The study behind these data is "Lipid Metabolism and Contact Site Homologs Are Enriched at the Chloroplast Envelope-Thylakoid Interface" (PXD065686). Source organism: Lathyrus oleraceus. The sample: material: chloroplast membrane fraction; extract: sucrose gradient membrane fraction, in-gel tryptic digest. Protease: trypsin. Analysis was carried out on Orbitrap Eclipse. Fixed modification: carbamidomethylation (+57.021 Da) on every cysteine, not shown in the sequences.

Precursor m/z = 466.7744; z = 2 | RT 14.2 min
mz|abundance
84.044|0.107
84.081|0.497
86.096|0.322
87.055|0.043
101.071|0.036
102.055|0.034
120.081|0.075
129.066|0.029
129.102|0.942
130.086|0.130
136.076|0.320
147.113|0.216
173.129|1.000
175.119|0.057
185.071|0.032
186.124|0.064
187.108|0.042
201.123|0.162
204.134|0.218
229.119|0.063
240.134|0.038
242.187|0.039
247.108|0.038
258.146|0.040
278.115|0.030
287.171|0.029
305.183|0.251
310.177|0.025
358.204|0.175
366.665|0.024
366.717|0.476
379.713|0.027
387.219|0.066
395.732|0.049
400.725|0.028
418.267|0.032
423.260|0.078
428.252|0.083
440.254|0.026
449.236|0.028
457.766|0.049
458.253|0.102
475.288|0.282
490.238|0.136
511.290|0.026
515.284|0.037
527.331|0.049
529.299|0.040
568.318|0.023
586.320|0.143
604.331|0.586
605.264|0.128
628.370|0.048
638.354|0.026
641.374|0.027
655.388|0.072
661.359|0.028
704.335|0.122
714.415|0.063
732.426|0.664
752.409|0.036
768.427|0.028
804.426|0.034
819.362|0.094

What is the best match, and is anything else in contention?
#1 SLKEGITGK - 0.99

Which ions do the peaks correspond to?
y1 147.11; y2 204.13; y3 305.18; y4 418.27; y5 475.29; y6 604.33; y7 732.43; y7 2+ 366.72; y8 2+ 423.26; b2 201.12; b5 515.28; b5 2+ 258.15; b6 628.37; y1-H2O 129.10; y1-NH3 130.09; y2-H2O 186.12; y2-NH3 187.11; y3-H2O 287.17; y6-H2O 586.32; y7-H2O 714.42; y7-NH3 2+ 358.20; b4-H2O 440.25; b8-H2O 768.43; a2 173.13; precursor-H2O 2+ 457.77; internal-LK 242.19; internal-LKEG 428.25; immonium E-H2O 84.04; immonium K-NH3 84.08; immonium L/I 86.10; immonium E 102.06

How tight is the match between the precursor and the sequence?
By calculation the m/z is 466.7742, which means an error of +0.4 ppm.